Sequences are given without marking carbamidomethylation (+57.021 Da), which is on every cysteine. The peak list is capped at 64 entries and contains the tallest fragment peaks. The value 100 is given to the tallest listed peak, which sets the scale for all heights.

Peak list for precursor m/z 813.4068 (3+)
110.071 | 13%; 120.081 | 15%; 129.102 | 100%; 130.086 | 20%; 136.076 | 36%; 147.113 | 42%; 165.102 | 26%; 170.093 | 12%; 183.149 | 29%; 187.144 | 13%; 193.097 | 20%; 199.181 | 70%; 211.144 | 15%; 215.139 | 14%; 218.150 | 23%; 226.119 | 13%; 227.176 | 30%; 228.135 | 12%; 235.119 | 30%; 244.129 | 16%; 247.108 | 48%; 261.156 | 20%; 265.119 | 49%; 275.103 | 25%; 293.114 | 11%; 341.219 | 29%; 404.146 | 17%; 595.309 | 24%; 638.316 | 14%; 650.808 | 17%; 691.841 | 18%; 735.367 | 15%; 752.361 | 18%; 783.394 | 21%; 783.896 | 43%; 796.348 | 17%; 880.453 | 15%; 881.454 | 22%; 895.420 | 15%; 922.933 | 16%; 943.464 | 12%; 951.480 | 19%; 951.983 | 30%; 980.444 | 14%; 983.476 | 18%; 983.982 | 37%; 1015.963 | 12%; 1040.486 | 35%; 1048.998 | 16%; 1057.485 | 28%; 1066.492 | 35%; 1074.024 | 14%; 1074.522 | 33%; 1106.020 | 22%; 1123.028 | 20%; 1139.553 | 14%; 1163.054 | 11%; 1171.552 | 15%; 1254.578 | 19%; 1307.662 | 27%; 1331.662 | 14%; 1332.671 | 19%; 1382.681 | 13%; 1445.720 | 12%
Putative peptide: LLNMGM(ox)GFLHGVQKVENYENK as its M+1 isotope (90%)
Matched intensity: 47%
Bond coverage: 9 of 20
Fragment assignments: y1 147.113 | y2 261.156 | y6 796.348 | y7 895.420 | y11 1307.662 | y15++ 881.454 | y17++ 983.476 | y18++ 1048.998 | y19++ 1106.020 | b2 227.176 | b3 341.219 | y1-H2O 129.102 | y1-NH3 130.086 | y2-NH3 244.129 | y17-CH4SO++ 951.480 | y18-NH3++ 1040.486 | y19-CH4SO++ 1074.024 | a2 199.181 | immonium H 110.071 | immonium F 120.081 | immonium Y 136.076 | y17-CH4SO++ isotope 951.983 | y17++ isotope 983.982 | y19-CH4SO++ isotope 1074.522

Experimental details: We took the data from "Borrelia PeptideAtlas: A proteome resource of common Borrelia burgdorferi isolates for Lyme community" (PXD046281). Source organism: Borreliella burgdorferi. The sample: run type: fraction series; strain: B31-5A4; extract: total proteome, high pH reversed-phase fractionation; fraction: fraction 13.